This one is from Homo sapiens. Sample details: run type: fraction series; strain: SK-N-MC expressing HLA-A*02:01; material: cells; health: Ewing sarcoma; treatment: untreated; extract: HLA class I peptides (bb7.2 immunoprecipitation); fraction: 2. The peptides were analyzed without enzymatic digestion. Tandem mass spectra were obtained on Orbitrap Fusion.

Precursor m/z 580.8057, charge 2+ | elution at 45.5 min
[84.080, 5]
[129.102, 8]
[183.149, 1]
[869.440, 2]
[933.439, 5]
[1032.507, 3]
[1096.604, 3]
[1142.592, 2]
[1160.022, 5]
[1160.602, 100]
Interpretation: KVFDKYM[Oxidation]TI
Est. probability: 0.90
Could also be: none in contention
Mods: oxidation on M7 | Chemical formula: C54H85N11O15S | Precursor error: +1.8 ppm | Matched intensity: 86% | Bonds covered: 2 of 8 | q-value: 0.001 | Organism: Homo sapiens | Residues whose order the peaks leave open: F3-I9
Assigned peaks:
immonium K-NH3: 84.080
y7-CH4SO+: 869.440
y7+: 933.439
y8+: 1032.507
parent+: 1160.602